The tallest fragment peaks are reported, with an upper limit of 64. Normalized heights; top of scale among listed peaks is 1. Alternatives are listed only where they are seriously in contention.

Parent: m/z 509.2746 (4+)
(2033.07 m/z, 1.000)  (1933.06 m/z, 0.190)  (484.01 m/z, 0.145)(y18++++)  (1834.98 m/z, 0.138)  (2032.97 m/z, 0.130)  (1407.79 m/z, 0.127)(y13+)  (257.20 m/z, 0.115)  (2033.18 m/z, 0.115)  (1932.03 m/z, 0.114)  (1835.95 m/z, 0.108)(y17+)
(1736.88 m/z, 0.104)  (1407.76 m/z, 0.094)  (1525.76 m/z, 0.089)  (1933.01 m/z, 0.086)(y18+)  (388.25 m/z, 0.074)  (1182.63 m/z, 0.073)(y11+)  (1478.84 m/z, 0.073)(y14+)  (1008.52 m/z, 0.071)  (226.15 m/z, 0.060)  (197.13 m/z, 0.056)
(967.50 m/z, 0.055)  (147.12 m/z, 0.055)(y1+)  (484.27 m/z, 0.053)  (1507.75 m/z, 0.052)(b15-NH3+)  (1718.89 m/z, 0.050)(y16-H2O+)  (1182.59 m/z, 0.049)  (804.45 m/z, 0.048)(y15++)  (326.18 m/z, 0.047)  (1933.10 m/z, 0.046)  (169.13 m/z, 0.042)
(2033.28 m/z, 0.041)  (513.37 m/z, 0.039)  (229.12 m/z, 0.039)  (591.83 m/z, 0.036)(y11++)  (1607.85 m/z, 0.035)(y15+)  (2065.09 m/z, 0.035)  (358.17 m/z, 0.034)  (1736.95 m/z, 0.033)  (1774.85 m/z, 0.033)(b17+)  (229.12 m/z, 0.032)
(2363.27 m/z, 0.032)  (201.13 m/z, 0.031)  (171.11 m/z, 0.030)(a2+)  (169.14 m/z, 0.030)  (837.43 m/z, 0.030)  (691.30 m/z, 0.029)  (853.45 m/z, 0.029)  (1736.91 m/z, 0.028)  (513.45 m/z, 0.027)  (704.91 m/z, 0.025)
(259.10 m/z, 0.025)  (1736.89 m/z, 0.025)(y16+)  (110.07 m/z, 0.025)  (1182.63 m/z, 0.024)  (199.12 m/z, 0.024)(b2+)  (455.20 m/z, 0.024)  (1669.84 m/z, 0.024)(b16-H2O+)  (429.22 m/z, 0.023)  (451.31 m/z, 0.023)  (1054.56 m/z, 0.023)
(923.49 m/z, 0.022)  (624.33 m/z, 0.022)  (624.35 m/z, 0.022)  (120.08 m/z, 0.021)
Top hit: TPVEEAPKGMLARGSYSIK
Est. probability: 0.99
Modified residues: none
Error: +3.8 ppm
Bonds covered: 9 of 18
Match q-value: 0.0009
Order taken from the database: P7-K8, G9-S17

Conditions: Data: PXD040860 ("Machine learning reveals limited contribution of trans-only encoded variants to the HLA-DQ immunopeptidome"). Sample species: Homo sapiens. The sample: run type: fraction series; strain: IHW09100; material: HLA-homozygous B lymphoblastoid cells; medium: RPMI with 15% fetal bovine serum and sodium pyruvate; extract: HLA-DQ-bound peptides (SPVL3 antibody affinity eluate); fraction: RP-HPLC fraction 19. No protease digestion was performed before the peptides were measured. Acquisition instrument: TripleTOF 5600.